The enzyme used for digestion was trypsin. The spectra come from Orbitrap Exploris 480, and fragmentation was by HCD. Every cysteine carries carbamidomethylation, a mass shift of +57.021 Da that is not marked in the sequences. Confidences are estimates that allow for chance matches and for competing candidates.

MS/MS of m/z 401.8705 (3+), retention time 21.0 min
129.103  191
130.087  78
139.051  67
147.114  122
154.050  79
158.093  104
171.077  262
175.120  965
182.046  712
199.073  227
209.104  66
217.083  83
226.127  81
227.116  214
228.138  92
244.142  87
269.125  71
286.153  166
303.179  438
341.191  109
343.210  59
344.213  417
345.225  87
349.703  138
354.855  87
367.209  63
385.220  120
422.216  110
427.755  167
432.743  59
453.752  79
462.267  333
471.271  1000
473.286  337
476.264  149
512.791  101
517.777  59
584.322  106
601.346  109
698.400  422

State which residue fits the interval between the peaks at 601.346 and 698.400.
Taking the difference yields 97.054, in agreement with proline (P), residue mass 97.053.

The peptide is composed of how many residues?
Residue count: 10.

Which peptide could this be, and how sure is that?
1. DM[Oxidation]SRPQAVQR	high, 99%

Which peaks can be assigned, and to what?
y1 175.120
y2 303.179
y4 473.286
y5 601.346
y6 698.400
y6++ 349.703
y7++ 427.755
y8++ 471.271
y1-NH3 158.093
y2-NH3 286.153
y3-NH3 385.220
y5-NH3 584.322
y6-NH3++ 341.191
y8-H2O++ 462.267
b2-CH4SO 199.073
int. VQ 228.138
int. SR 244.142

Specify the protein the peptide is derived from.
40S ribosomal protein S26 (RpS26, Q5UAL7), residues 105 to 114.

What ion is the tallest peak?
The peak at m/z 471.271 is assigned to y8++, which represents the last 8 residues (SRPQAVQR), charge 2+.

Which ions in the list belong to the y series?
y1, y2, y4, y5, y6, y7 and y8.